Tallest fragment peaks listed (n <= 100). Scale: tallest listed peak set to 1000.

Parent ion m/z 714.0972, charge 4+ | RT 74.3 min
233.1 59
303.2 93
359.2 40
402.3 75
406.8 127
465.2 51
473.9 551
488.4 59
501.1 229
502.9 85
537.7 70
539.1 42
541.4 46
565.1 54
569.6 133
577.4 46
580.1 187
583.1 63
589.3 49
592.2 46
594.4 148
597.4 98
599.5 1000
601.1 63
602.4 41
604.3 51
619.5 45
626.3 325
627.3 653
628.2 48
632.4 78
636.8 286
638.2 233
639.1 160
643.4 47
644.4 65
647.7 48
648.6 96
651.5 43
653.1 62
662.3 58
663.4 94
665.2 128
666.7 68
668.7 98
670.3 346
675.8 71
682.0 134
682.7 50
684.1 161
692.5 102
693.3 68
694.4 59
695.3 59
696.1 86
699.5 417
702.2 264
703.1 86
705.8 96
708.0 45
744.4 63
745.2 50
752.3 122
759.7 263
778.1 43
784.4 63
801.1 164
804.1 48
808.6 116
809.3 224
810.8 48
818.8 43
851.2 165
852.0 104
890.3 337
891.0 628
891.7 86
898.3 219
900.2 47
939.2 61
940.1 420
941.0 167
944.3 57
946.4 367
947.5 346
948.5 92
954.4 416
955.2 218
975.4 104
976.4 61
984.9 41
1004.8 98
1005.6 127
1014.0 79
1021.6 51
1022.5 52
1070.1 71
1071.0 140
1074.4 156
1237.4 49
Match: no confident match
Neutral mass: 2852.360 Da

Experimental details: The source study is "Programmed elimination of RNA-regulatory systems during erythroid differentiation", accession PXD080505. Species in the dataset: Homo sapiens and Mus musculus. Conditions of this sample: material: sorted blood reticulocytes; method: TMT multiplexed, SPS-MS3 with FAIMS; fraction: BPRP fraction 09. Digest: trypsin. Fragmentation by CID. MS2 resolution: low (0.5 m/z tolerance).